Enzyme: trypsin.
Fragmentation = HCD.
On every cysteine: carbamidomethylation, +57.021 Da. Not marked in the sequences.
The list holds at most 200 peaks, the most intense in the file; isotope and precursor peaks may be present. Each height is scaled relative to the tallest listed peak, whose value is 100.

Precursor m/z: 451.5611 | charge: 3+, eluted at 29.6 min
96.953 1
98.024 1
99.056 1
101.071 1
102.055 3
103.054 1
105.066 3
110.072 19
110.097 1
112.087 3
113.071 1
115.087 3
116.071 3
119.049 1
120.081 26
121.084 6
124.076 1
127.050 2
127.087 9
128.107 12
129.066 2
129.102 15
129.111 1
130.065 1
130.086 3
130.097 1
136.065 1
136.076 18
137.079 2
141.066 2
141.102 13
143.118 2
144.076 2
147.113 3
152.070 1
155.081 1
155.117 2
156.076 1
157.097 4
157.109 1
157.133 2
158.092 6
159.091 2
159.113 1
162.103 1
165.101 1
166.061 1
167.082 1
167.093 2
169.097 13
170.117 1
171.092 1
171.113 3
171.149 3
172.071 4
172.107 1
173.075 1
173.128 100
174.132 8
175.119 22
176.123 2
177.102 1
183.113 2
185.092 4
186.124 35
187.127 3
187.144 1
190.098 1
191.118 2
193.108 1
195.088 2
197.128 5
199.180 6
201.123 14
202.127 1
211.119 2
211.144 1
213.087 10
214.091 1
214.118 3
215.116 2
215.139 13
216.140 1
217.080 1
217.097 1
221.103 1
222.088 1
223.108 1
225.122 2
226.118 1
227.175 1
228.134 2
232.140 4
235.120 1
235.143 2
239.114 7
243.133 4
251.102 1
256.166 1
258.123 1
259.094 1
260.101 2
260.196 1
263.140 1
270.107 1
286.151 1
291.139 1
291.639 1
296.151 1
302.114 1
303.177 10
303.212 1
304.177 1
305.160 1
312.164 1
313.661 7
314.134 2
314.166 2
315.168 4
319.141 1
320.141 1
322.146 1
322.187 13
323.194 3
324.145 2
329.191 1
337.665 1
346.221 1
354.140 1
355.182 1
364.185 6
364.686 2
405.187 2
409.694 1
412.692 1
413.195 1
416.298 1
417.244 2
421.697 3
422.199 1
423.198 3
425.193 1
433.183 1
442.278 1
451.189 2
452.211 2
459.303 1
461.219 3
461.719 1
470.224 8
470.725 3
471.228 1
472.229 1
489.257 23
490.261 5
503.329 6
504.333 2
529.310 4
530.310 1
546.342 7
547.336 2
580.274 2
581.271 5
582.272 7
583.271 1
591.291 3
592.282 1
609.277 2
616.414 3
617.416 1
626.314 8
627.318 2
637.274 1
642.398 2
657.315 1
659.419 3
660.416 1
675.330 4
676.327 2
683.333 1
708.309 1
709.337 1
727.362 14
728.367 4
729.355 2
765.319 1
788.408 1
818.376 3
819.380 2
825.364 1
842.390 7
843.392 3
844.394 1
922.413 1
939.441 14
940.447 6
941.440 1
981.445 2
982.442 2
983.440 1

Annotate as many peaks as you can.
ion	m/z
int AG-CO	101.071
immonium H	110.072
immonium R-NH3	112.087
int AG	129.066
y1-H2O	157.109
y1-NH3	158.092
immonium W	159.091
a2	173.128
a2 13C	174.132
y1	175.119
y1 13C	176.123
b2-H2O	183.113
int PD-CO	185.092
int NV-CO	186.124
int NV-CO 13C	187.127
int VP	197.128
b2	201.123
b2 13C	202.127
int TH-CO	211.119
int PD	213.087
int PD 13C	214.091
int NV	214.118
y2-NH3	215.116
int DT	217.080
int TH-H2O	221.103
int IN	228.134
y2	232.140
int TH	239.114
int WA	258.123
y3-NH3	286.151
int HW-CO	296.151
y3	303.177
y3 13C	304.177
y5++	313.661
int PDT	314.134
b3	315.168
int HW	324.145
int DTH	354.140
y6-H2O++	355.182
y6++	364.185
y6++ 13C	364.686
y7-H2O++	412.692
y7-H2O++ 13C	413.195
y7++	421.697
y7++ 13C	422.199
int THW	425.193
y8-H2O++	461.219
y8-H2O++ 13C	461.719
y8++	470.224
y8++ 13C	470.725
y8++ 13C2	471.228
y4-NH3	472.229
y4	489.257
y4 13C	490.261
b11-NH3++	581.271
b6	626.314
b6 13C	627.318
int PDTHW	637.274
int PDTHWA	708.309
b7	727.362
b7 13C	728.367
y7-NH3	825.364
y7	842.390
y7 13C	843.392
y7 13C2	844.394
y8-NH3	922.413
y8	939.441
y8 13C	940.447

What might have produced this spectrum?
1) SINVPDTHWAGR (99%)

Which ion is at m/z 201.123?
m/z 201.123 is identified as b2, representing the first 2 residues (SI), charge 1+.

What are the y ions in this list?
y1, y2, y3, y4, y5, y6, y7 and y8.

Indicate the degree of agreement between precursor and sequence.
Referenced to the computed m/z of 451.5617, the error is -1.3 ppm.

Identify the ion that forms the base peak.
m/z 173.128: a2, the first 2 residues (SI), charge 1+, minus CO.